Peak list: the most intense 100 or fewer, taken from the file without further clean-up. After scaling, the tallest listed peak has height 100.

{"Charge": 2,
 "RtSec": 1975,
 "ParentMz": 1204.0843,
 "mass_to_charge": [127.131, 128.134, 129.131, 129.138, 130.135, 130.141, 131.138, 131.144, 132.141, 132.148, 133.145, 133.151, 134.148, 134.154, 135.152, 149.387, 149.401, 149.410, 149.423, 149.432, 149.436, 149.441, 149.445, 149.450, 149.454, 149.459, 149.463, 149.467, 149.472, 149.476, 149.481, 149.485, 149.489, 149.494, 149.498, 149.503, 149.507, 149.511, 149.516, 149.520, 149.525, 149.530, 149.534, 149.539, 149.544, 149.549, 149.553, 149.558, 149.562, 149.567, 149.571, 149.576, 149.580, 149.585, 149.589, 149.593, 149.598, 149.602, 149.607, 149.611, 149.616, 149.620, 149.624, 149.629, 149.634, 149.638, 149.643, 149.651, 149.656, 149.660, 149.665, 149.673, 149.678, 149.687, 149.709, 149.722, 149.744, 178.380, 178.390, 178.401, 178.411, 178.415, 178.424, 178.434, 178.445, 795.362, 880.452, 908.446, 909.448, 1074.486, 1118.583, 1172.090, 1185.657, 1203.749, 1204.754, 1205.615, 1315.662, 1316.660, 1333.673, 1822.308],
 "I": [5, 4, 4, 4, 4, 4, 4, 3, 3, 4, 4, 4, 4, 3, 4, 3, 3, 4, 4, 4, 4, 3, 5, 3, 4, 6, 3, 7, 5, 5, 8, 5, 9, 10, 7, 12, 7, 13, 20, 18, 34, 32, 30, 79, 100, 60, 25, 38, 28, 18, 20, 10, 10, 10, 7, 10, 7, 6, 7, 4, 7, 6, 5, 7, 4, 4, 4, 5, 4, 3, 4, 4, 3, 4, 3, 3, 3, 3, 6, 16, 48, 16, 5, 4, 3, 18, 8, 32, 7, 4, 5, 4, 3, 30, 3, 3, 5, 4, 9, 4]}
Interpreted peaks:
- y10, 1074.486
- b4, 795.362
- b5, 908.446
- b7, 1118.583
- b9, 1333.673
- b9-H2O, 1315.662
- a5, 880.452
- reporter ion, 127.131
- reporter ion, 128.134
- reporter ion, 129.131
- reporter ion, 129.138
- reporter ion, 130.135
- reporter ion, 130.141
- reporter ion, 131.138
- reporter ion, 131.144
- reporter ion, 132.141
- reporter ion, 132.148
- reporter ion, 133.145
- reporter ion, 133.151
- reporter ion, 134.148
- reporter ion, 134.154
- reporter ion, 135.152
- b5 isotope, 909.448
- b9-H2O isotope, 1316.660
Call: (tmtpro)-EC(cam)SNIPLSQPQQGEAM(ox)LAN (unlikely)
Neutral mass: 2406.154 Da

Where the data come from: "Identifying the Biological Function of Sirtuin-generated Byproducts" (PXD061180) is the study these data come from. Sample source (organism): Homo sapiens. The sample: strain: HCT116; material: cell lysate; extract: soluble fraction after 48-58 °C heat gradient; multiplexed treatments: water control, O-acetyl-ADP-ribose, ADP-ribose, nicotinamide, NAD, AMP (1 mM each). The protein sample was treated with trypsin for digestion. Instrument used: Orbitrap Fusion Lumos. Fragmentation used: HCD.